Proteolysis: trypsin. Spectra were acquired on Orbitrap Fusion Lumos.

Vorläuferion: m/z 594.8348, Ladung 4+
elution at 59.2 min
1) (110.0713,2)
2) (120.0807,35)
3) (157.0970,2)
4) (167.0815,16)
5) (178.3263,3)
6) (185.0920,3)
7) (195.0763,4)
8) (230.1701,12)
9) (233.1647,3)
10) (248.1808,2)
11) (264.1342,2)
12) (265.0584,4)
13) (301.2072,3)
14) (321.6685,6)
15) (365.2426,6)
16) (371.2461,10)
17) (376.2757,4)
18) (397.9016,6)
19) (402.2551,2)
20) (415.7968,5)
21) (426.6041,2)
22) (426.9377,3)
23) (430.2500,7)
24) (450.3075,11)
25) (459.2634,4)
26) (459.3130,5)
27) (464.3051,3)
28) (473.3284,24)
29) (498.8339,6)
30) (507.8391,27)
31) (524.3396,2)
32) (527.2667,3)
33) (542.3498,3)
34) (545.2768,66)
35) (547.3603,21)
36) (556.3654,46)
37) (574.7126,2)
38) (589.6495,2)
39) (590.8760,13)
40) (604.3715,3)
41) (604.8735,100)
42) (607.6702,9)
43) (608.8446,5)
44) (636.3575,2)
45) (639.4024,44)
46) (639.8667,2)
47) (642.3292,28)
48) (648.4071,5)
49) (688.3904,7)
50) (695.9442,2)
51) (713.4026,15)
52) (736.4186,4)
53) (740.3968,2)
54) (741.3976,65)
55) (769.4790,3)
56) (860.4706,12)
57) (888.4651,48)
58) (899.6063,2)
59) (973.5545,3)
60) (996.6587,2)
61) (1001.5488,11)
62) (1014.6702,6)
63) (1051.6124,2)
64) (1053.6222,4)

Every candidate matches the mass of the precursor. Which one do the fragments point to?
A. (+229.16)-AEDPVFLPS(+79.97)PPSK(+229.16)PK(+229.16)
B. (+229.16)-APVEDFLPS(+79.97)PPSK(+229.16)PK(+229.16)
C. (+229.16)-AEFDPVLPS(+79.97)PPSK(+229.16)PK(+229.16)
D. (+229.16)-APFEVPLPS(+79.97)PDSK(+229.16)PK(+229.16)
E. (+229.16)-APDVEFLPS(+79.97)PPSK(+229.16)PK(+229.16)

A, that is, (+229.16)-AEDPVFLPS(+79.97)PPSK(+229.16)PK(+229.16). b and y ions matched to peaks: 18 for A, 15 for B, 15 for C, 5 for D and 15 for E.

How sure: high, 98%
Peak assignments: 376.2757 [y1] | 473.3284 [y2] | 415.7968 [y3^2+] | 459.3130 [y4^2+] | 1014.6702 [y5] | 507.8391 [y5^2+] | 556.3654 [y6^2+] | 371.2461 [y6^3+] | 639.8667 [y7^2+] | 688.3904 [y8^2+] | 459.2634 [y8^3+] | 301.2072 [b1] | 430.2500 [b2] | 545.2768 [b3] | 642.3292 [b4] | 741.3976 [b5] | 888.4651 [b6] | 1001.5488 [b7] | 899.6063 [y4-H2O] | 450.3075 [y4-H2O^2+] | 996.6587 [y5-H2O] | 498.8339 [y5-H2O^2+] | 547.3603 [y6-H2O^2+] | 590.8760 [y7-H3PO4^2+] | 639.4024 [y8-H3PO4^2+] | 695.9442 [y9-H3PO4^2+] | 736.4186 [y9-NH3^2+] | 769.4790 [y10-H3PO4^2+] | 527.2667 [b3-H2O] | 402.2551 [a2] | 713.4026 [a5] | 860.4706 [a6] | 973.5545 [a7] | 157.0970 [internal PS-CO] | 167.0815 [internal PS-H2O] | 185.0920 [internal PS] | 265.0584 [internal PS(+79.97)] | 524.3396 [internal PSK(+229.16)-H2O] | 542.3498 [internal PSK(+229.16)] | 120.0807 [Imm-F] | 230.1701 [intact tag]